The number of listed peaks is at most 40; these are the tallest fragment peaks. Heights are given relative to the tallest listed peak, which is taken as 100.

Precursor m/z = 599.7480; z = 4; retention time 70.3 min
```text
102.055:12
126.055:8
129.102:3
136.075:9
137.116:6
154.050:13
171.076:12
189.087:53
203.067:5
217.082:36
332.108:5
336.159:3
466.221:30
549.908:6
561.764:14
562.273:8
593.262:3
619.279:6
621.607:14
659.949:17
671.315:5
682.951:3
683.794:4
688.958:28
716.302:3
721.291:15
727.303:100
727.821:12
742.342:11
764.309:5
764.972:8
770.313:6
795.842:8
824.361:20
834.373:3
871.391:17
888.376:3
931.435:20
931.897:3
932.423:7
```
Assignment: SQ(+0.98)DSDSQGHSEDSERWSGSASR
Estimated confidence: 0.99
Modified residues: deamidation on Q2 | Calculated mass: 2394.9545 Da | Intensity explained: 62% | Bond coverage: 11 of 21 | Source protein: Filaggrin (FLG, P20930) | Protein's organism: Homo sapiens | Order taken from the database: H9-S10, S13-R22
Fragment assignments: y10++ (561.764) | y11++ (619.279) | y12++ (683.794) | y14++ (795.842) | y15++ (824.361) | y15+++ (549.908) | y16++ (888.376) | y17++ (931.897) | y17+++ (621.607) | y18+++ (659.949) | y19+++ (688.958) | y20+++ (727.303) | y21+++ (770.313) | b2+ (217.082) | b3+ (332.108) | a2+ (189.087) | int DS (203.067) | imm E (102.055)

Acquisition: The sample is from Homo sapiens. Experimental condition: material: breast tumour tissue (FFPE) spiked with super-SILAC mix. Which fragmentation method? HCD.